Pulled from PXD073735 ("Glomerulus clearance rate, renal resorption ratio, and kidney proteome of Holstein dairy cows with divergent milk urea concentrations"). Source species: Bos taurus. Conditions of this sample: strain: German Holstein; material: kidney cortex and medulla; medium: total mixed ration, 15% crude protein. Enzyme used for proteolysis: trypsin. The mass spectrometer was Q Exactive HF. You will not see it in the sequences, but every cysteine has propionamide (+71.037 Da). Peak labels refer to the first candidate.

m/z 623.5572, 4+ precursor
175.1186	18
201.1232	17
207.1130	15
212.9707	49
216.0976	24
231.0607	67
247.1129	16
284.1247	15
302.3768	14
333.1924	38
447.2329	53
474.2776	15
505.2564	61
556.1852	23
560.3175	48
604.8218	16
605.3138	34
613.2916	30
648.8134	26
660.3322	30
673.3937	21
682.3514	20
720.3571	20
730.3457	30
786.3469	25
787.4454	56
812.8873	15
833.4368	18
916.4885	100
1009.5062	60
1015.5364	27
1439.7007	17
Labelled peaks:
- 175.1186: y1+
- 216.0976: b2+
- 505.2564: y8++
- 613.2916: y10++
- 648.8134: y11++
- 720.3571: b6+
- 730.3457: y12++
- 833.4368: b7+
- 1009.5062: y8+
Call: TNVLYELAQYASEPTEHEQLR
Certainty: probable, 90%
Could also be: none found
Molecular formula: C109H167N29O38; Precursor error: -1.2 ppm; Intensity explained: 28%; Bond coverage: 8 of 20; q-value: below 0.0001; Protein's organism: Bos taurus; Stretches of unproven order: T1-N2, V3-E6, A8-Q9, S12-E13, P14-L20